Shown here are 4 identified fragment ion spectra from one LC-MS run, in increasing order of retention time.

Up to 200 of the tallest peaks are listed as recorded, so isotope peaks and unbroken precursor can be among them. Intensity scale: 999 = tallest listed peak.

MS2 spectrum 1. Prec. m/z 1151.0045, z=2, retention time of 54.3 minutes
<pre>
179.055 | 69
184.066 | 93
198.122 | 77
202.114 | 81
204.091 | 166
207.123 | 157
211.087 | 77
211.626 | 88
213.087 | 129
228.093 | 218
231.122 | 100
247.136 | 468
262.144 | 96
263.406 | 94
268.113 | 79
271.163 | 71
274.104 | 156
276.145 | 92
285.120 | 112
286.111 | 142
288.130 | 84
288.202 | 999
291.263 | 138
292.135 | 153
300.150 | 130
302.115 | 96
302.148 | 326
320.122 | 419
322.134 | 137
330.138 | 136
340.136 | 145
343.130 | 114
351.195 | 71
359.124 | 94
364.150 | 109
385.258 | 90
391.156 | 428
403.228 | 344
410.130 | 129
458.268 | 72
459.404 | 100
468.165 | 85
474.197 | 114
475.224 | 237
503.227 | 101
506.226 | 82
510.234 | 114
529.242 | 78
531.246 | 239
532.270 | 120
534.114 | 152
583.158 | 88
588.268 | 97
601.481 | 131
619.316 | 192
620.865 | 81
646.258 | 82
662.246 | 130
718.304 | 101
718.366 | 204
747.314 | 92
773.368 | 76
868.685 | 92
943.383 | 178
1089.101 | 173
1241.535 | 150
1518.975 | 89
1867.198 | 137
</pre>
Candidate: GDFATGNNNDNTFSQVSEDLR
Assignment confidence: highly likely
Modified residues: none; Mass error: +0.1 ppm; Protein: Fibrinogen alpha chain (FGA, A0ABI7Z0H7); Neutral mass: 2299.994 Da
Assigned peaks:
| m/z | ion |
|---|---|
| 288.202 | y2 |
| 391.156 | b4 |
| 320.122 | b3 |
| 403.228 | y3 |
| 718.366 | y6 |
| 286.111 | int GNN |
| 532.270 | y4 |
| 474.197 | b5-18 |
| 302.115 | b3-18 |

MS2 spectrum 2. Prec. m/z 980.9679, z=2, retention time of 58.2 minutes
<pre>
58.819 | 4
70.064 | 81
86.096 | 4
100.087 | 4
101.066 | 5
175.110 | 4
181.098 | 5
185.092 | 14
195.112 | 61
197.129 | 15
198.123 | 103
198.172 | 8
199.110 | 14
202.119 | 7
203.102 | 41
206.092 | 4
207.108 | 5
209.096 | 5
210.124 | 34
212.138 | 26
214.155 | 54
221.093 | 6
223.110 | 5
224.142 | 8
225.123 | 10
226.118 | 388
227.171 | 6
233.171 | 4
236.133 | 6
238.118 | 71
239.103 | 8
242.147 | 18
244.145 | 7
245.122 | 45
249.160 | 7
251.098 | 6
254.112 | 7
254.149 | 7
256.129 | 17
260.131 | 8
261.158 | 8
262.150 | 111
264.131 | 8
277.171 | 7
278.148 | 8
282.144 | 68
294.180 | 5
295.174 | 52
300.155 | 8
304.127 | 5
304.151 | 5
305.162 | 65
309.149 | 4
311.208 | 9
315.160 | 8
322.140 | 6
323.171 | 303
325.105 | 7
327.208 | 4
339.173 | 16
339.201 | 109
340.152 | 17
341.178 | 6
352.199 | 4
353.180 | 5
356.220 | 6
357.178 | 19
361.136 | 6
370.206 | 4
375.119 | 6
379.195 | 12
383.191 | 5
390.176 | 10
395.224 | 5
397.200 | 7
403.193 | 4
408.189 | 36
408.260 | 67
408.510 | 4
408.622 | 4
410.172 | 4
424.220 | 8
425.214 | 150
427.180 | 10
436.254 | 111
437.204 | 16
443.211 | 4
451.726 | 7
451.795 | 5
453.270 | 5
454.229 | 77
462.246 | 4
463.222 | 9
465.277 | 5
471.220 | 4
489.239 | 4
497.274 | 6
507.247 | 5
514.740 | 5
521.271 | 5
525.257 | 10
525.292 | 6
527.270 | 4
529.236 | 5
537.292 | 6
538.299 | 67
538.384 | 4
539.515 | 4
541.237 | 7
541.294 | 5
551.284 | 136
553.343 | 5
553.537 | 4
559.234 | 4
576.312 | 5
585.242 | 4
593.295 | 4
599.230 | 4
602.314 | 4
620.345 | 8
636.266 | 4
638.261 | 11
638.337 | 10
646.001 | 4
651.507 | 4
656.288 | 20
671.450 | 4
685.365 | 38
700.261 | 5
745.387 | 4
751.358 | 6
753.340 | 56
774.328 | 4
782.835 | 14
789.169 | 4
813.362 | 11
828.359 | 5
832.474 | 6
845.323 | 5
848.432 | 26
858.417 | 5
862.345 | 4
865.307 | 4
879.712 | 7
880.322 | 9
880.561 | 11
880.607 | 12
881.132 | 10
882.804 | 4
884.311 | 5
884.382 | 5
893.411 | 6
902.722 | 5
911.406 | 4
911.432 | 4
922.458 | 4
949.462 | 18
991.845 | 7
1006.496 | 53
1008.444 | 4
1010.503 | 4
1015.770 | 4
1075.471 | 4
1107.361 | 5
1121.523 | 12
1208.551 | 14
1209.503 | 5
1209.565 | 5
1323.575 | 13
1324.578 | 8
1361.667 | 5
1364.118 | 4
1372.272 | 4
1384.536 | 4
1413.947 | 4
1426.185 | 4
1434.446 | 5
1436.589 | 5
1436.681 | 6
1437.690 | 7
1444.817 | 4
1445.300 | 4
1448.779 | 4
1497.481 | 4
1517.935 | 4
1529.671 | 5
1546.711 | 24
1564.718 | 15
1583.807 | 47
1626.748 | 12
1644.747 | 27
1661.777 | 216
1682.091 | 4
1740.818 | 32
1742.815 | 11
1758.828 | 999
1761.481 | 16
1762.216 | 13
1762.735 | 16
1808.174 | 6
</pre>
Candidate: TTPPQLDEDGSYFLYSK
Assignment confidence: highly likely
Modified residues: none; Mass error: +5.6 ppm; Neutral mass: 1959.921 Da
Assigned peaks:
| m/z | ion |
|---|---|
| 1758.828 | y15 |
| 323.171 | int PPQ |
| 1661.777 | y14 |
| 551.284 | int PPQLD |
| 436.254 | int PPQL |
| 339.201 | int PQL |
| 70.064 | immonium P |
| 454.229 | int PQLD |
| 282.144 | b3-18 |
| 203.102 | b2 |
| 1740.818 | y15-18 |
| 1644.747 | y14-17 |
| 1546.711 | b14-18 |
| 357.178 | int QLD |
| 1564.718 | b14 |
| 1208.551 | y10 |
| 185.092 | b2-18 |
| 1323.575 | y11 |
| 379.195 | b4-18 |
| 1324.578 | y11 M+1 |
| 620.345 | b6-18 |
| 424.220 | int TPPQ |
| 300.155 | b3 |
| 1437.690 | y12 M+1 |
| 1436.681 | y12 |
| 175.110 | a2 |
| 86.096 | immonium L/I |

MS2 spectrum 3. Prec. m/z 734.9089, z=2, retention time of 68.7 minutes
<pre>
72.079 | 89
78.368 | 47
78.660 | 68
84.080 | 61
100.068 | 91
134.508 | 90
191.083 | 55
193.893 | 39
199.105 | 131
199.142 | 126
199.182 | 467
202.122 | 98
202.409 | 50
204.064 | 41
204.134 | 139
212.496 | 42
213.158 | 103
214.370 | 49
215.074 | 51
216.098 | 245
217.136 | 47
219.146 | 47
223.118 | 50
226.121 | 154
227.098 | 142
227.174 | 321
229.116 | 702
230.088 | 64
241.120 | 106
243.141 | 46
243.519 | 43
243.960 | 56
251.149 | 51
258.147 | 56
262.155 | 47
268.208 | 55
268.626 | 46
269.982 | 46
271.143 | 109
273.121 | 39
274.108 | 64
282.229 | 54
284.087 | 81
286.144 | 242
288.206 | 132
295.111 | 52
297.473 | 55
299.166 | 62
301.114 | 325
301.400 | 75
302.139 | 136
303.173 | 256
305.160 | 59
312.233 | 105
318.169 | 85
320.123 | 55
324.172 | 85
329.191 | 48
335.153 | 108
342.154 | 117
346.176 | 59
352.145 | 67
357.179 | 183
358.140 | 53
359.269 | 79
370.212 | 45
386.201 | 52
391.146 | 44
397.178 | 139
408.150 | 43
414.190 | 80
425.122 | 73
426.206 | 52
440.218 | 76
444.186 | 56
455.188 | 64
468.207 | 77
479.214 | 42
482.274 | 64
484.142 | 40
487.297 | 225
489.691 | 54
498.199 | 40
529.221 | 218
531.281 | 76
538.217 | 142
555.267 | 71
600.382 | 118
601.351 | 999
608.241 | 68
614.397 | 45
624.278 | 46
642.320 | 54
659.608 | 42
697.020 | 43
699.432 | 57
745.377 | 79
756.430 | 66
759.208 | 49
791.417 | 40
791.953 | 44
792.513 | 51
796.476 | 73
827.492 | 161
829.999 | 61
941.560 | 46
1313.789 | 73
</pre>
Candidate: DLGQDLAGVIAIQR
Assignment confidence: almost certain
Modified residues: none; Mass error: -0.9 ppm; Protein: Spectrin beta chain (SPTB, A0ABI8ABE0); Neutral mass: 1467.803 Da
Assigned peaks:
| m/z | ion |
|---|---|
| 229.116 | b2 |
| 303.173 | y2 |
| 286.144 | b3 |
| 487.297 | y4 |
| 529.221 | b5 |
| 827.492 | y8 |
| 397.178 | b4-17 |
| 600.382 | y5 |
| 72.079 | immonium V |
| 414.190 | b4 |
| 258.147 | a3 |
| 642.320 | b6 |
| 386.201 | a4 |

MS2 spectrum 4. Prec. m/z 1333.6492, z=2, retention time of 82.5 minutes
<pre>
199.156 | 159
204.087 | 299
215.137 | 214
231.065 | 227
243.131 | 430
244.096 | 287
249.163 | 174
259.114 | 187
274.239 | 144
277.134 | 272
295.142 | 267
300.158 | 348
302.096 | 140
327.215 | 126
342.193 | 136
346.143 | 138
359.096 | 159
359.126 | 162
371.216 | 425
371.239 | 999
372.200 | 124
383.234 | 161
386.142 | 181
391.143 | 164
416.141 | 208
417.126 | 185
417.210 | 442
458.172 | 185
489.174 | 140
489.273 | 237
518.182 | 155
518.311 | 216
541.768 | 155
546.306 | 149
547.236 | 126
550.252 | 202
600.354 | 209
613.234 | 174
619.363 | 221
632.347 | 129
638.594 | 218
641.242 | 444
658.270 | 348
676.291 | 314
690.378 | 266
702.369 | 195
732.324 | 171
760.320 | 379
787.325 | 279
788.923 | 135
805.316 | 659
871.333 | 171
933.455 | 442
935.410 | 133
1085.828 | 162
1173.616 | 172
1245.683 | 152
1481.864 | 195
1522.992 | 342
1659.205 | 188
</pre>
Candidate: LEGDDQFLEVFEAPTGVEATFPVR
Assignment confidence: highly likely
Modified residues: none; Mass error: -2.7 ppm; Protein: Ig-like domain-containing protein (A1BG, A0ABI8APP3); Neutral mass: 2665.284 Da
Assigned peaks:
| m/z | ion |
|---|---|
| 371.239 | y3 |
| 641.242 | b6-17 |
| 243.131 | b2 |
| 300.158 | b3 |
| 658.270 | b6 |
| 787.325 | b7-18 |
| 489.273 | int FLEV |
| 619.363 | y5 |
| 518.311 | y4 |
| 215.137 | a2 |
| 416.141 | int GDDQ |
| 417.126 | int EGDD |
| 1173.616 | y11 |

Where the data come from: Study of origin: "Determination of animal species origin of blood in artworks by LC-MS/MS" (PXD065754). Tryptic digestion (2 h, 25 °C, 50 mM NH4HCO3), C18 cleanup, dried; nanoLC on PepMap C18 trap and analytical column, formic acid water/acetonitrile gradient, ESI-Q-TOF MS/MS in positive mode, data-dependent top-10 fragmentation. Experimental condition: extract: tryptic peptide digest. Digestion: trypsin. The instrument in this experiment was timsTOF HT.